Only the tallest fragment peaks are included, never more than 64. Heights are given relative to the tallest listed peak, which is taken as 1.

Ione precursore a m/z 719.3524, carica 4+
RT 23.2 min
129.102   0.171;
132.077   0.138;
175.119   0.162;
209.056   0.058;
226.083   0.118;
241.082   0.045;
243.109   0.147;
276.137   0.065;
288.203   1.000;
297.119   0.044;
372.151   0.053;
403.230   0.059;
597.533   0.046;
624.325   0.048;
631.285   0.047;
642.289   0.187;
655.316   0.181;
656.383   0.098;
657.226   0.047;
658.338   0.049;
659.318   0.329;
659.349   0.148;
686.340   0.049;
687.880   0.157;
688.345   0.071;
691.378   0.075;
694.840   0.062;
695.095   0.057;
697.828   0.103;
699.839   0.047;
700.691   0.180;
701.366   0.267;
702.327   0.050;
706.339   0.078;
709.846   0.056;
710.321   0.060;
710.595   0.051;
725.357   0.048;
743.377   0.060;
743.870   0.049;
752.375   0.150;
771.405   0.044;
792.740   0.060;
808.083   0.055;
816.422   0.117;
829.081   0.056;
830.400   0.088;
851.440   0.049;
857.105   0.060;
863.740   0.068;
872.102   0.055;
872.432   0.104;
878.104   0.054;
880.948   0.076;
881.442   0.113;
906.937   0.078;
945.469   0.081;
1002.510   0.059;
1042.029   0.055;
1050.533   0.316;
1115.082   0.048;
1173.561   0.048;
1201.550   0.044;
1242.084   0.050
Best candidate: NQEQM(+15.99)KPLEEKQEEERSKVDDLR
Posterior probability: 99%
Mods: oxidation on M5
Chemical formula: C117H196N36O46S
Monoisotopic mass: 2873.3825 Da
Backbone bonds with an ion: 11 of 22
Precursor neutral mass: 2873.380 Da
Peak identities:
129.102   0.171 (?);
132.077   0.138 (?);
175.119   0.162 (y_1);
209.056   0.058 (?);
226.083   0.118 (b_2-NH3);
241.082   0.045 (?);
243.109   0.147 (b_2);
276.137   0.065 (M(+15.99)K internal);
288.203   1.000 (y_2);
297.119   0.044 (?);
372.151   0.053 (b_3);
403.230   0.059 (y_3);
597.533   0.046 (?);
624.325   0.048 (?);
631.285   0.047 (?);
642.289   0.187 (?);
655.316   0.181 (?);
656.383   0.098 (?);
657.226   0.047 (?);
658.338   0.049 (?);
659.318   0.329 (?);
659.349   0.148 (?);
686.340   0.049 (?);
687.880   0.157 (?);
688.345   0.071 (y_11^2);
691.378   0.075 (?);
694.840   0.062 (?);
695.095   0.057 (?);
697.828   0.103 (?);
699.839   0.047 (?);
700.691   0.180 (y_17^3);
701.366   0.267 (?);
702.327   0.050 (?);
706.339   0.078 (?);
709.846   0.056 (?);
710.321   0.060 (?);
710.595   0.051 (?);
725.357   0.048 (?);
743.377   0.060 (?);
743.870   0.049 (?);
752.375   0.150 (y_12^2);
771.405   0.044 (?);
792.740   0.060 (?);
808.083   0.055 (?);
816.422   0.117 (y_13^2);
829.081   0.056 (?);
830.400   0.088 (?);
851.440   0.049 (?);
857.105   0.060 (?);
863.740   0.068 (?);
872.102   0.055 (?);
872.432   0.104 (y_14-NH3^2);
878.104   0.054 (y_21^3);
880.948   0.076 (y_14^2);
881.442   0.113 (y_14^2 isotope);
906.937   0.078 (?);
945.469   0.081 (y_15^2);
1002.510   0.059 (?);
1042.029   0.055 (y_17-NH3^2);
1050.533   0.316 (y_17^2);
1115.082   0.048 (?);
1173.561   0.048 (?);
1201.550   0.044 (?);
1242.084   0.050 (?)

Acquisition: The sample analysed here came from Homo sapiens. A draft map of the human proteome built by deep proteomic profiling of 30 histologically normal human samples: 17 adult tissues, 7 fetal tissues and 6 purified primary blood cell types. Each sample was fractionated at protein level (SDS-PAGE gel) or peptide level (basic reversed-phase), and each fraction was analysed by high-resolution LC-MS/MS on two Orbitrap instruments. The sample: clinical group: histologically normal; time: fetal; material: ovary; extract: basic reversed-phase peptide fractionation; method: basic reversed-phase fractionation, LTQ Orbitrap Elite; fraction: 11. Protein cleavage by trypsin. The spectra were recorded with HCD fragmentation.